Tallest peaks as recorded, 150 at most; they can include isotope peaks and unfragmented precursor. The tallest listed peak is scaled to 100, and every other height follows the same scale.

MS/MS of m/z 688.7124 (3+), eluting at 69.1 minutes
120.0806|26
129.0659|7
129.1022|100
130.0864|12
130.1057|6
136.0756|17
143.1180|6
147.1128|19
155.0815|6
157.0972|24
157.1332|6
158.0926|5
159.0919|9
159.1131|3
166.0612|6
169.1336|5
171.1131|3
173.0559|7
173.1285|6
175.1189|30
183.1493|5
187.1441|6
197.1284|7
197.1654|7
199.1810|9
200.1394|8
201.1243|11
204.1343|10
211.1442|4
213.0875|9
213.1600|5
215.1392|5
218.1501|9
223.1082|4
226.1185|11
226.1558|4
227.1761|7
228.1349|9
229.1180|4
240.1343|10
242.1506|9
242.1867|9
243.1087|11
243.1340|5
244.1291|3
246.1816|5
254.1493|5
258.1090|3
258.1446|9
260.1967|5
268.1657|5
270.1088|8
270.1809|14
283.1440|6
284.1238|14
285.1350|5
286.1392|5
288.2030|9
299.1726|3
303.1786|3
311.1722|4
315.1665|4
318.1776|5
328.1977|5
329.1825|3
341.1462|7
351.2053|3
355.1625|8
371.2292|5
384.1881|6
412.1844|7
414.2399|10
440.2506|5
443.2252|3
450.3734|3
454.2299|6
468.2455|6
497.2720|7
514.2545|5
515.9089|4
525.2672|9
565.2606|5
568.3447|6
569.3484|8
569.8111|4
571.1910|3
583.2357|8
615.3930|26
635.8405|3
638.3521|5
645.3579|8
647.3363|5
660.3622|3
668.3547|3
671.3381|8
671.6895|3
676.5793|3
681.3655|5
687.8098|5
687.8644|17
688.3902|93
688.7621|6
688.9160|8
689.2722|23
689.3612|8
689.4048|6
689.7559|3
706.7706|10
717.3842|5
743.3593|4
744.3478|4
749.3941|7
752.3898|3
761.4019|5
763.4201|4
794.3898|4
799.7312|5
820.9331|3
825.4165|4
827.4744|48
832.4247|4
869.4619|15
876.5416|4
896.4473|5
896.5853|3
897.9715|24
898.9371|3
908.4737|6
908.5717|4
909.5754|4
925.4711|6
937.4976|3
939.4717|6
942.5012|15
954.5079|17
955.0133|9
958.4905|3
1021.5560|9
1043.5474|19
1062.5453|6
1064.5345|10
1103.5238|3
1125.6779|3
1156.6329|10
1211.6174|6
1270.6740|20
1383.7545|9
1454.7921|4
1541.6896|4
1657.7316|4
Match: [Carbamyl]-LLGPDAAINLTDPDGALAKR
Match confidence: 0.99
Other possibilities: none
PTMs: carbamylation on the N-terminus
Elemental formula: C89H150N26O30
Calculated mass: 2063.1011 Da
Precursor error: +6.9 ppm
Taxon: Homo sapiens
Precursor neutral mass: 2063.115 Da
What each peak is:
175.1189  y_1
615.3930  y_6
827.4744  y_8
414.2399  y_8^2
942.5012  y_9
1043.5474  y_10
1156.6329  y_11
1270.6740  y_12
635.8405  y_12^2
1383.7545  y_13
1454.7921  y_14
763.4201  y_15^2
820.9331  y_16^2
869.4619  y_17^2
897.9715  y_18^2
954.5079  y_19^2
157.0972  b_1
270.1809  b_2
158.0926  y_1-NH3
925.4711  y_9-NH3
569.8111  y_11-H2O^2
129.1022  a_1
242.1867  a_2
129.0659  int GA
143.1180  int LG-CO
155.0815  int GP
171.1131  int LG
173.0559  int DG
187.1441  int LT-CO
197.1284  int LT-H2O
200.1394  int AK
213.0875  int PD
215.1392  int LT
228.1349  int IN
242.1506  int GAL
258.1090  int DAA
268.1657  int LGP
270.1088  int GPD
284.1238  int PDA
299.1726  int AIN
311.1722  int NLT-H2O
329.1825  int NLT
341.1462  int GPDA
355.1625  int PDAA
454.2299  int PDGAL
468.2455  int PDAAI
525.2672  int PDGALA
130.1057  a_1+i
955.0133  y_19^2+i

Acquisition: The specimen is from Homo sapiens. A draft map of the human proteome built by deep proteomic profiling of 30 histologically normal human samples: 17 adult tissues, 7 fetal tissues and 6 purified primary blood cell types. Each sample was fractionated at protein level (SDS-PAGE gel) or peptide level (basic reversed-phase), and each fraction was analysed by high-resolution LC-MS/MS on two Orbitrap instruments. Sample conditions: clinical group: histologically normal; time: adult; material: natural killer cells; extract: basic reversed-phase peptide fractionation; method: basic reversed-phase fractionation, LTQ Orbitrap Elite; fraction: 16. Enzyme used for proteolysis: trypsin. The spectra were recorded with HCD fragmentation.